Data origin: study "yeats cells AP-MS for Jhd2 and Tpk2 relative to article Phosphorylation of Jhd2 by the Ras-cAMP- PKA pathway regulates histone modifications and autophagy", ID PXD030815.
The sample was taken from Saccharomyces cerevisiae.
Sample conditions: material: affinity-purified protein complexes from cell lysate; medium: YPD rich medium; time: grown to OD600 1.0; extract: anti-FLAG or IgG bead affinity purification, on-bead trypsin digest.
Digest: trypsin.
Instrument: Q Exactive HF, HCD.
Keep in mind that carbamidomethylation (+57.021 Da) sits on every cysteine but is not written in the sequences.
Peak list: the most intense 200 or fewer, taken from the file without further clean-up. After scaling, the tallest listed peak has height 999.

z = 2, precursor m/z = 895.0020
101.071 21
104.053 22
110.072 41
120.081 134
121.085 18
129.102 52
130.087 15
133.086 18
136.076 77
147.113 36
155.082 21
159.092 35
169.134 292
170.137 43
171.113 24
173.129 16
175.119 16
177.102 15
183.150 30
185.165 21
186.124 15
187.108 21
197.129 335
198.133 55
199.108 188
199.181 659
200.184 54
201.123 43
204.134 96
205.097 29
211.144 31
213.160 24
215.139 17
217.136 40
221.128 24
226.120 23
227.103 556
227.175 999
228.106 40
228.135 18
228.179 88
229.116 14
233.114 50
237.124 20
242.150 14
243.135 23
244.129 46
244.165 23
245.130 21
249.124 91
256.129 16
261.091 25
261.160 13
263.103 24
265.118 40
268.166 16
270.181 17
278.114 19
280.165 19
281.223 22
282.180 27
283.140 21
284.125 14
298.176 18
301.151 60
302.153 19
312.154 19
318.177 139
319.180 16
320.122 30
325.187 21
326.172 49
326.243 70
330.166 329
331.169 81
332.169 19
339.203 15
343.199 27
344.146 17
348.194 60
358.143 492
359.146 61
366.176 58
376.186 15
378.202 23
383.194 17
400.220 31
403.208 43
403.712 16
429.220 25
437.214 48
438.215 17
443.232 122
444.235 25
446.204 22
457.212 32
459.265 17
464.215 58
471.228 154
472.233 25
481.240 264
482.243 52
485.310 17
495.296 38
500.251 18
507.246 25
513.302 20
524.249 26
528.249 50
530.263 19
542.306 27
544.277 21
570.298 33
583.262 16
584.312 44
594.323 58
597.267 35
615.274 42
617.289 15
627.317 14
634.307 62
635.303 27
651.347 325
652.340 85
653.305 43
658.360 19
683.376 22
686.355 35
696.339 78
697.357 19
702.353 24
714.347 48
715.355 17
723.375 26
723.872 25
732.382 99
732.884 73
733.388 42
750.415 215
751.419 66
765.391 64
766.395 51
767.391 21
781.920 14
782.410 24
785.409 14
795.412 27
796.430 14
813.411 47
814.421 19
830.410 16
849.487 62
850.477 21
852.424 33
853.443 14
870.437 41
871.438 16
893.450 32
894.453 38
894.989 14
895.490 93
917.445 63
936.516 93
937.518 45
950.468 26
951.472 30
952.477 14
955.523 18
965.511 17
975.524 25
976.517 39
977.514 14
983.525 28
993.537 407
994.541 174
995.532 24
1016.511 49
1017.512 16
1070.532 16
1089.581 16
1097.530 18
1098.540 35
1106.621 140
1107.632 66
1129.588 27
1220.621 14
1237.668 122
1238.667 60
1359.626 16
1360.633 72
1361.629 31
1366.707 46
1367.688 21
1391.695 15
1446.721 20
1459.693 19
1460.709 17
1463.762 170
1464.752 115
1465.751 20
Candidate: IIVPEMIGSVVGIYNGK
Estimated confidence: confident
Error: +2.2 ppm; Bond coverage: 15 of 16; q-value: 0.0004; Source protein: Small ribosomal subunit protein uS19 (RPS15, Q01855); Protein's organism: Saccharomyces cerevisiae; Observed mass: 1787.989 Da; Specificity: one end was not made by the enzyme; Residues the ladder does not order: none
Fragment matches:
y1	147.113
y2	204.134
y3	318.177
y4	481.240
y5	594.323
y6	651.347
y7	750.415
y8	849.487
y9	936.516
y10	993.537
y11	1106.621
y12	1237.668
y13	1366.707
y14	1463.762
y14(2+)	732.382
y15(2+)	781.920
b2	227.175
b3	326.243
b6	683.376
y1-H2O	129.102
y1-NH3	130.087
y2-H2O	186.124
y2-NH3	187.108
y3-NH3	301.151
y4-NH3	464.215
y10-H2O	975.524
y10-NH3	976.517
y14-NH3	1446.721
y14-H2O(2+)	723.375
a2	199.181
internal VP-CO	169.134
internal IG	171.113
internal IV-CO	185.165
internal VP	197.129
internal PE-CO	199.108
internal IV	213.160
internal MI-CO	217.136
internal GSV-H2O	226.120
internal PE	227.103
internal GSV	244.129
internal MI	245.130
internal EM	261.091
internal VGI	270.181
internal YN	278.114
internal MIG	302.153
internal VPE	326.172
internal GSVV	343.199
internal PEM	358.143
internal VPEM	457.212
internal PEMI	471.228
internal PEMIG	528.249
M immonium	104.053
Y immonium	136.076
internal VP-CO isotope	170.137
internal VP isotope	198.133
a2 isotope	200.184
internal PE isotope	228.106
b2 isotope	228.179
y3 isotope	319.180
internal PEM isotope	359.146
internal PEMI isotope	472.233
y4 isotope	482.243
y14-H2O(2+) isotope	723.872
y14(2+) isotope	732.884
y14(2+) 2nd isotope	733.388
y7 isotope	751.419
y9 isotope	937.518
y10-NH3 isotope	977.514
y10 isotope	994.541
y11 isotope	1107.632
y12 isotope	1238.667